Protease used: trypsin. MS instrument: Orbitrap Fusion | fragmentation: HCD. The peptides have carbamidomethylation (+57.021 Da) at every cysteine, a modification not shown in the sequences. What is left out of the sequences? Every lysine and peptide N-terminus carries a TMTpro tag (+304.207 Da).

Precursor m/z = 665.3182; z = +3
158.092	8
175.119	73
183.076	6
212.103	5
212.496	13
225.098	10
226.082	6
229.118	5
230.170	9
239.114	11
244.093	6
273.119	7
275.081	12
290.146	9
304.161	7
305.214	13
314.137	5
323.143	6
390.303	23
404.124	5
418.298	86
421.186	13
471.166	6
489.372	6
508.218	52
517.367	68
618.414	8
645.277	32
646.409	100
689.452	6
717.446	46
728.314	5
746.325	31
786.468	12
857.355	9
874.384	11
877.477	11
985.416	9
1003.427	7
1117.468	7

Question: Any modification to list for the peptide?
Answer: Negative.

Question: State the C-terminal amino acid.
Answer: Arginine (R)

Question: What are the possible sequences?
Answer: LVEACNEQTHSMDR - almost certain

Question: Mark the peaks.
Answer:
y(1)-17	158.09
y(1)	175.12
int. HS	225.10
int. NE-18	226.08
int. VE	229.12
int. TH	239.11
int. NE	244.09
y(2)-17	273.12
int. CN	275.08
y(2)	290.15
tag ion	305.21
y(5)-18(2+)	314.14
y(5)(2+)	323.14
a(1)	390.30
int. CNE	404.12
b(1)	418.30
y(3)	421.19
int. HSMD	471.17
a(2)	489.37
y(4)	508.22
b(2)	517.37
a(3)	618.41
y(5)	645.28
b(3)	646.41
a(4)	689.45
b(4)	717.45
y(6)-18	728.31
y(6)	746.33
y(7)-17	857.36
y(7)	874.38
b(5)	877.48
y(8)-18	985.42
y(8)	1003.43
y(9)	1117.47

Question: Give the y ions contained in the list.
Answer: y1, y2, y3, y4, y5, y6, y7, y8 and y9.

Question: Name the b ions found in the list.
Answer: b1, b2, b3, b4 and b5.